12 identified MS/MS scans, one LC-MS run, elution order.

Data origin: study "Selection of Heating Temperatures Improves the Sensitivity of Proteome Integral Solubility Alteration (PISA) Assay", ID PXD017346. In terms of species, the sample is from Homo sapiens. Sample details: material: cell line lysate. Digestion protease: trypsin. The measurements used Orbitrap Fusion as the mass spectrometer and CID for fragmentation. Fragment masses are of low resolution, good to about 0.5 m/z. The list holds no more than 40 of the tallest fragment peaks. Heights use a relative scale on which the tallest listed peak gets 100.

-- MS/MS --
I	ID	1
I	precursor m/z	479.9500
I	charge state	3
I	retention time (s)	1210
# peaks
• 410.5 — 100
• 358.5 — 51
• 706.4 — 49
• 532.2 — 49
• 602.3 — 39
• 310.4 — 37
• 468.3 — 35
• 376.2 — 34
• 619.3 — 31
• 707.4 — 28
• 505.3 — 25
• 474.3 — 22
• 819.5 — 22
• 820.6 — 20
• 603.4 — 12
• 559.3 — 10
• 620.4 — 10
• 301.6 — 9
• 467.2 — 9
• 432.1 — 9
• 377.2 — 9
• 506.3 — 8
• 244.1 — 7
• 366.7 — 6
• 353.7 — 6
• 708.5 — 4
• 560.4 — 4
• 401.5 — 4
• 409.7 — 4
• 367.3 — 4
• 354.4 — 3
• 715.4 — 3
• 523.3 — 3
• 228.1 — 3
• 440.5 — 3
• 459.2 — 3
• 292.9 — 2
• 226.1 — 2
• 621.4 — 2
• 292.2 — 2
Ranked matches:
1. (tmt)-TVEFLNEK(tmt) - fairly confident
2. (tmt)-YLNELAEK(tmt) - doubtful
Error: +0.1 ppm | Backbone bonds with an ion: 5 of 7
Fragment ions (top candidate):
376.2: y1
505.3: y2
619.3: y3
310.4: y3++
366.7: y4++
440.5: y5++
559.3: b3
706.4: b4
353.7: b4++
819.5: b5
410.5: b5++
467.2: b6++
532.2: b7++
602.3: y3-NH3
715.4: y4-NH3
474.3: prec-H2O+++
377.2: y1 M+1
506.3: y2 M+1
560.4: b3 M+1
603.4: y3-NH3 M+1
620.4: y3 M+1
707.4: b4 M+1

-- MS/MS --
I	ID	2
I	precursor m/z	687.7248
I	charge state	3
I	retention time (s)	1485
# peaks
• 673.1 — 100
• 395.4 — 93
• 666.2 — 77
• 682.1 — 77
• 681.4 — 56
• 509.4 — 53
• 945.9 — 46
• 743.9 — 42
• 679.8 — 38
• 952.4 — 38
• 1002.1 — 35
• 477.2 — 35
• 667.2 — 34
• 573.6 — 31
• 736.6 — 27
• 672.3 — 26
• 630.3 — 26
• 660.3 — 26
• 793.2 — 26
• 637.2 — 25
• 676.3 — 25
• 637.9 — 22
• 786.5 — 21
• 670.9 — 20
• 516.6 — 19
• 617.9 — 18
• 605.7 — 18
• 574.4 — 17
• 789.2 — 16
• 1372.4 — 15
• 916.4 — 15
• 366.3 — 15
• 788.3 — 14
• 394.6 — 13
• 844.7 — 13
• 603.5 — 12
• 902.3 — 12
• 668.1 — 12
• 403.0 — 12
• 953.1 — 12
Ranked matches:
1. (tmt)-MPAC(cam)NIMLLGAQRK(tmt) - fairly confident
Error: +3.1 ppm | Backbone bonds with an ion: 5 of 13
Fragment ions:
660.3: y3
366.3: y4++
788.3: y5
573.6: y8++
630.3: y9++
916.4: b6
637.2: b9++
666.2: b10++
682.1: prec-H2O+++

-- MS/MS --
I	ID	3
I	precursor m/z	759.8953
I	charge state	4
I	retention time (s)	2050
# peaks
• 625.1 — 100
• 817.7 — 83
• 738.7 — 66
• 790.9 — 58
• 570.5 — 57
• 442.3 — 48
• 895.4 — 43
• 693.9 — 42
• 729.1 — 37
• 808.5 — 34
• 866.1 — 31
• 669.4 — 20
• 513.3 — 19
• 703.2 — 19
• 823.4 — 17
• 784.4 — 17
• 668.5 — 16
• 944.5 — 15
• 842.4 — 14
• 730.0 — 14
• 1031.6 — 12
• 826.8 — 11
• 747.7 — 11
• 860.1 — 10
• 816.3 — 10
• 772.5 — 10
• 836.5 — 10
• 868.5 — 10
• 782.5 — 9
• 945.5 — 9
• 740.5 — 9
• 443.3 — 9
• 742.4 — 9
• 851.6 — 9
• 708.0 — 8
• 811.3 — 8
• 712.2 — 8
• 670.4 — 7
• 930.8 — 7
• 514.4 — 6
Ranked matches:
1. (tmt)-ALGEAASFSNASSASAPAYSVQAVGAPGLR - fairly confident
Error: +0.2 ppm | Backbone bonds with an ion: 13 of 29
Fragment ions:
442.3: y4
513.3: y5
570.5: y6
669.4: y7
740.5: y8
868.5: y9
729.1: y15++
772.5: y16++
851.6: y18++
895.4: y19++
930.8: y20++
742.4: b6
790.9: b15++
826.8: b16++
817.7: b16-H2O++
866.1: b17-H2O++
514.4: y5 M+1
670.4: y7 M+1

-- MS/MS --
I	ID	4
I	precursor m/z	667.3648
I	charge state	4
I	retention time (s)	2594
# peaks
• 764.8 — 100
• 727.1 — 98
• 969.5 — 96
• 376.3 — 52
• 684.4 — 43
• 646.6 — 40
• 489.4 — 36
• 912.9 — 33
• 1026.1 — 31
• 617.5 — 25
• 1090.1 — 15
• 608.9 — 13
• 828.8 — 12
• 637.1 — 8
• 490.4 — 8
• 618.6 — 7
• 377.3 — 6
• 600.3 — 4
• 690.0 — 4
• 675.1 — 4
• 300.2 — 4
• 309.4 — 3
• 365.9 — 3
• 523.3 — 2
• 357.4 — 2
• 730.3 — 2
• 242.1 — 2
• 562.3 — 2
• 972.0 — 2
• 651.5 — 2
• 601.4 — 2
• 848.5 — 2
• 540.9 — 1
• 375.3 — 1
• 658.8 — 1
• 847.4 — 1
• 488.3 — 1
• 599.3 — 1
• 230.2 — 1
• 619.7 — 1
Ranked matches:
1. (tmt)-HENC(cam)YFLHPPMPALLQLK(tmt) - fairly confident
Error: +0.8 ppm | Backbone bonds with an ion: 6 of 17
Fragment ions:
376.3: y1
489.4: y2
617.5: y3
309.4: y3++
730.3: y4
365.9: y4++
828.8: b11++
912.9: b13++
608.9: b13+++
646.6: b14+++
684.4: b15+++
727.1: b16+++
764.8: b17+++
600.3: y3-NH3
377.3: y1 M+1
490.4: y2 M+1
601.4: y3-NH3 M+1
618.6: y3 M+1

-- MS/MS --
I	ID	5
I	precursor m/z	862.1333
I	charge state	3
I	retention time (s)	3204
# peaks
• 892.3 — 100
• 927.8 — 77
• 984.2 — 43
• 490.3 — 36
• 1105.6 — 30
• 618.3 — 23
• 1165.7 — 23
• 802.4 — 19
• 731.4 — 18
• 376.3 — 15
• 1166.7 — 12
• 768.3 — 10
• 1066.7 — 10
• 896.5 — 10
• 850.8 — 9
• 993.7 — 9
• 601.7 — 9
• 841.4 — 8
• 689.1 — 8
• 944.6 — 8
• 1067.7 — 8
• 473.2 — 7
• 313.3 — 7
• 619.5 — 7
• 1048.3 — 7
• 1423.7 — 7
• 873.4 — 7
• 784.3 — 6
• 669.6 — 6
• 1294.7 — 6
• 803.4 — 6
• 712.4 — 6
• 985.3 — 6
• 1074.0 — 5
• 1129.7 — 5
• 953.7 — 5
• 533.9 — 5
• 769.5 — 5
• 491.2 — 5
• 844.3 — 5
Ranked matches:
1. (tmt)-YYLVQGLVEEC(cam)QAALQNK(tmt) - confident
Error: +0.3 ppm | Backbone bonds with an ion: 12 of 17
Fragment ions:
376.3: y1
490.3: y2
618.3: y3
731.4: y4
802.4: y5
873.4: y6
768.3: b4
896.5: b5
1066.7: b7
533.9: b7++
1165.7: b8
1294.7: b9
1423.7: b10
712.4: b10++
892.3: b13++
927.8: b14++
984.2: b15++
473.2: y2-NH3
491.2: y2 M+1
619.5: y3 M+1
769.5: b4 M+1
803.4: y5 M+1
1067.7: b7 M+1
1166.7: b8 M+1

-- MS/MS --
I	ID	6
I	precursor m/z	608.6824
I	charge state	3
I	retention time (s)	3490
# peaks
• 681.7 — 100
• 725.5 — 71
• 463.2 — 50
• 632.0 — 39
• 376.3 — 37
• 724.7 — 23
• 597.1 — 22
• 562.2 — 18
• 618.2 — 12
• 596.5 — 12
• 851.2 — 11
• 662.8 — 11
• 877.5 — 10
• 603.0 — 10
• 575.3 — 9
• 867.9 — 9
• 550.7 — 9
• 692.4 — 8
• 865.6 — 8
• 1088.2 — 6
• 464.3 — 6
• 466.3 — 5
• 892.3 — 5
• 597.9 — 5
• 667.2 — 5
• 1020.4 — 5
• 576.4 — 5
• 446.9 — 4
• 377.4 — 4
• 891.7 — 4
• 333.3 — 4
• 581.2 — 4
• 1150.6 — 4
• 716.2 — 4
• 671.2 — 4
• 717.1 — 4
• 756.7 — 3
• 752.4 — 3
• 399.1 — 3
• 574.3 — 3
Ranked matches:
1. (tmt)-DLTFWQELVSK(tmt) - confident
Error: +1.0 ppm | Backbone bonds with an ion: 6 of 10
Fragment ions:
376.3: y1
463.2: y2
562.2: y3
892.3: b5
446.9: b5++
1020.4: b6
575.3: b7++
632.0: b8++
681.7: b9++
724.7: b10++
550.7: y7-H2O++
603.0: prec-H2O+++
377.4: y1 M+1
464.3: y2 M+1

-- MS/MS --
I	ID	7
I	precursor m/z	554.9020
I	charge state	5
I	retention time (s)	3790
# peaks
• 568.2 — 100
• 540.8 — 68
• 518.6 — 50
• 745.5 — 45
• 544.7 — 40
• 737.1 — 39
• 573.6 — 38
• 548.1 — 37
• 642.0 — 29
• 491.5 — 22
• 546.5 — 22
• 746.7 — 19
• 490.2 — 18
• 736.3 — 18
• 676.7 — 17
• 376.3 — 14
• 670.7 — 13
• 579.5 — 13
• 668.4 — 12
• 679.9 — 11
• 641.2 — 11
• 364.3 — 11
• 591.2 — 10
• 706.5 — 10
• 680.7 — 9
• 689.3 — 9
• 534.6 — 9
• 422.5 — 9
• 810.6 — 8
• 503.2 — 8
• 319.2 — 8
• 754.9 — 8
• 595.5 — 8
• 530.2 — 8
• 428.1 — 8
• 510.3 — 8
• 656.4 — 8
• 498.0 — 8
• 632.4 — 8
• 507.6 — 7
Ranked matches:
1. (tmt)-VEGTEPTTAFNLFVGNLNFNK(tmt) - fairly confident
Error: -0.3 ppm | Backbone bonds with an ion: 4 of 20
Fragment ions:
376.3: y1
518.6: y7++
568.2: y8++
754.9: y11++
490.2: y2 or y6++
745.5: b5 or b12++

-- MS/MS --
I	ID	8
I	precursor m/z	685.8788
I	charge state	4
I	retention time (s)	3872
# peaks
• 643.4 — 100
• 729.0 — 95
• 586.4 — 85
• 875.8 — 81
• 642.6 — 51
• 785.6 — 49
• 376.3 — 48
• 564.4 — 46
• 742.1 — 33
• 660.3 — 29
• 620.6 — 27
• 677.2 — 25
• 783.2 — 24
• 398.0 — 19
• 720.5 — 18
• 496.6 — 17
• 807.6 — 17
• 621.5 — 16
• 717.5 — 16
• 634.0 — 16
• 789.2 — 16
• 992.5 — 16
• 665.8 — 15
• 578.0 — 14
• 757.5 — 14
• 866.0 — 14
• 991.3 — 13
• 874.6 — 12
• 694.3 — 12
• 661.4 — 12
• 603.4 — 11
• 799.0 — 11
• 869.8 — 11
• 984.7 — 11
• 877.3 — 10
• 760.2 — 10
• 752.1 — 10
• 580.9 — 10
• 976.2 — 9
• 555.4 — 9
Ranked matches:
1. (tmt)-DLWLDGNQLSELPQEIGNLK(tmt) - fairly confident
Error: +0.4 ppm | Backbone bonds with an ion: 8 of 19
Fragment ions:
376.3: y1
603.4: y3
660.3: y4
564.4: y8++
729.0: y11++
785.6: y12++
992.5: y16++
757.5: b4
807.6: b12++
984.7: b15++
742.1: b11-H2O++
586.4: b8++ or y3-NH3
661.4: y4 M+1

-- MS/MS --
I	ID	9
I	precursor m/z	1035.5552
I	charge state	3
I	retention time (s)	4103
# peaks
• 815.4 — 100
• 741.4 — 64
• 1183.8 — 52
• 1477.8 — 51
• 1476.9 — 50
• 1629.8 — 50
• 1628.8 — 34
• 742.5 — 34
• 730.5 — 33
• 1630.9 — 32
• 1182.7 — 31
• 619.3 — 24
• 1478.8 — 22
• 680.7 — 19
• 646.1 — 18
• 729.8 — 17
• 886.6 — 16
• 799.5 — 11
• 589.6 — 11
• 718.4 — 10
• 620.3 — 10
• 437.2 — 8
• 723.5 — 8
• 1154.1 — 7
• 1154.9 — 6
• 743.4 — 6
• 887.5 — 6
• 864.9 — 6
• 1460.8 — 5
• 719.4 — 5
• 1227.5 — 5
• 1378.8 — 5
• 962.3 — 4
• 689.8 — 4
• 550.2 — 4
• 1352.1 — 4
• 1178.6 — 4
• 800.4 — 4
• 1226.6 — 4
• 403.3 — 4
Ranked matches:
1. (tmt)-DLPSVPPLELSVPADYPAQSPLWIDR - fairly confident
Error: +0.2 ppm | Backbone bonds with an ion: 10 of 25
Fragment ions:
403.3: y3
799.5: y6
886.6: y7
1182.7: y10
1460.8: y12
1628.8: y14
815.4: y14++
864.9: y15++
741.4: b5
589.6: b9++
646.1: b10++
1476.9: b12
962.3: b16++
723.5: b5-H2O
742.5: b5 M+1
800.4: y6 M+1
887.5: y7 M+1
1477.8: b12 M+1

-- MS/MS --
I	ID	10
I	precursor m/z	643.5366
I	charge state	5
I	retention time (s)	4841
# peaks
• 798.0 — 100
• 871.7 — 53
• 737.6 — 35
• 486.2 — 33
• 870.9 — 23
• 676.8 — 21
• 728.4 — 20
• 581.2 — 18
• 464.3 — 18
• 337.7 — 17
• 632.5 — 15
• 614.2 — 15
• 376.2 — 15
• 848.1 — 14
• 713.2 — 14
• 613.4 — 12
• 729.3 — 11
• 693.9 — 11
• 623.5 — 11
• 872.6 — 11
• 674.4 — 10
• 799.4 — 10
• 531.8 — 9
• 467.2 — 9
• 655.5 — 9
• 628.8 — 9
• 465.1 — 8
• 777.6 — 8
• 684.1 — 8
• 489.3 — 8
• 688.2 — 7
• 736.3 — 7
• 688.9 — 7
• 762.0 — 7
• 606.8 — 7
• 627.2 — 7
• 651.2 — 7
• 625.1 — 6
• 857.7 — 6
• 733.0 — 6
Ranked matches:
1. (tmt)-EVMQVLSHVVLEFPLQQMDSPLDSSR - fairly confident
Error: +1.7 ppm | Backbone bonds with an ion: 6 of 25
Fragment ions:
464.3: y4
674.4: y6
337.7: y6++
632.5: y11++
688.9: y12++
737.6: y13++
733.0: b11++
870.9: b13++
799.4: b5-NH3

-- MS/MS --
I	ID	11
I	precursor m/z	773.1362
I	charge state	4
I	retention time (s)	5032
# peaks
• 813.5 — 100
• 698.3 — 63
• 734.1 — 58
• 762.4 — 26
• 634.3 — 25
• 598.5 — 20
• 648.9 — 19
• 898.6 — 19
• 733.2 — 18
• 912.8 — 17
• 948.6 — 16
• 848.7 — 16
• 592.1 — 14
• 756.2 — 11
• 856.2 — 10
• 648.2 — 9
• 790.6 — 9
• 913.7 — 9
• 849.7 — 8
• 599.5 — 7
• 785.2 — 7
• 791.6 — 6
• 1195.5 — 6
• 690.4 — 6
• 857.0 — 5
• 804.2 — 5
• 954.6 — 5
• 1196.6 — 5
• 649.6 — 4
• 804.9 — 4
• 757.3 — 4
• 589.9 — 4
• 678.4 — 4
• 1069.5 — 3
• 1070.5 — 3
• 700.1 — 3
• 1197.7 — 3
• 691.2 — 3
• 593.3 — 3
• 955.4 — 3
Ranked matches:
1. (tmt)-YAETLFDILVAGGMLAPGGTLADDM(ox)M(ox)R - fairly confident
Error: +1.1 ppm | Backbone bonds with an ion: 7 of 26
Fragment ions:
1195.5: y11
598.5: y11++
690.4: y13++
756.2: y14++
848.7: y17++
1069.5: b7
592.1: b8++
698.3: b10++
790.6: b13++
856.2: b14++
912.8: b15++
1196.6: y11 M+1

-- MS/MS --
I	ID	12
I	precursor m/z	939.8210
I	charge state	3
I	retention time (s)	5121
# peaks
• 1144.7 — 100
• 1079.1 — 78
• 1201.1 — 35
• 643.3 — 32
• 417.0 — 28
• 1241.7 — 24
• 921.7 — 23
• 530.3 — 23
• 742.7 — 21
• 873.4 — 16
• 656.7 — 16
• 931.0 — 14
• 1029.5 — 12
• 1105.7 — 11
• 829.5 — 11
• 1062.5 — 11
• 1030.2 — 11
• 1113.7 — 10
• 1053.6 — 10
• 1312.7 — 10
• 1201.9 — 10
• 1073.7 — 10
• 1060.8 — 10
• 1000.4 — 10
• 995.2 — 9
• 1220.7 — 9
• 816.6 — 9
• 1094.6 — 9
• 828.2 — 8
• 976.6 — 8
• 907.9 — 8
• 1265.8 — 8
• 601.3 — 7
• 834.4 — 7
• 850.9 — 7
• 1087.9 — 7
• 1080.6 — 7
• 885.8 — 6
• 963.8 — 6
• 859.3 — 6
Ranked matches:
1. (tmt)-EVQDGIELQAGDEVEFSVILNQR - confident
Error: +0.6 ppm | Backbone bonds with an ion: 11 of 22
Fragment ions:
530.3: y4
643.3: y5
829.5: y7
976.6: y8
1105.7: y9
1000.4: b7
1113.7: b8
1241.7: b9
1312.7: b10
742.7: b12++
921.7: b15++
995.2: b16++
1087.9: b18++
1144.7: b19++
1201.1: b20++
1029.5: b17-H2O++
1079.1: b18-H2O++